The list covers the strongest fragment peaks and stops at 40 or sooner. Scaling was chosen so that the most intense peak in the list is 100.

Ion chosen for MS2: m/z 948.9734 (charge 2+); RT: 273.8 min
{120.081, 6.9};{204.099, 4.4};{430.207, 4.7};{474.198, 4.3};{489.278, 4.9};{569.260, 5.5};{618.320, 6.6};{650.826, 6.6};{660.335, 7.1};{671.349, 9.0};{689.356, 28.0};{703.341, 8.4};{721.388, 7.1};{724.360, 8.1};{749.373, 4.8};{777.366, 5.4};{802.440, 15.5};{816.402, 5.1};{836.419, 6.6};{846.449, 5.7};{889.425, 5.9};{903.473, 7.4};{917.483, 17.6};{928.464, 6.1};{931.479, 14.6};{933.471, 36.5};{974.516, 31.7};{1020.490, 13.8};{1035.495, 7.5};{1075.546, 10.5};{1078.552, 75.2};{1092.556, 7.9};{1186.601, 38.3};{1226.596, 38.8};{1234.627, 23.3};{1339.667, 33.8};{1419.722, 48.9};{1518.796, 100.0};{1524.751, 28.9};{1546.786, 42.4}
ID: AGPFGQLFRPDNFVFGQ
Probability correct: 0.99
Modifications: none
Precursor mass error: +0.2 ppm
Bonds covered: 11 of 16
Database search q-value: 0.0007
From protein: Tubulin beta chain (P10878)
Protein positions: 78-94
Organism: Toxoplasma gondii
Measured neutral mass: 1895.932 Da
Order not fixed by the main ion series: A1-P3, F8-R9, P10-D11, G16-Q17
Ion assignments:
- 1518.796: a14
- 1546.786: b14
- 1226.596: y10
- 1186.601: b11
- 1339.667: y11
- 974.516: b9
- 1524.751: y13
- 671.349: b7
- 724.360: b13 2+
- 120.081: F immonium
- 836.419: y14 2+
- 650.826: b12 2+
- 430.207: b5
- 204.099: y2
- 474.198: PDNF internal

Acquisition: The study's record names Homo sapiens and Toxoplasma gondii RH. Conditions of this sample: strain: RH AP2XII-1 mAID / AP2XI-2 mAID; material: infected human foreskin fibroblast cells; genotype: AP2XII-1 and AP2XI-2 conditional double knockdown (auxin-inducible degron); treatment: indole-3-acetic acid (AP2 depletion); time: 48 h; medium: DMEM with 10% fetal bovine serum. Proteins were digested with trypsin. What were the spectra measured on? Q Exactive HF.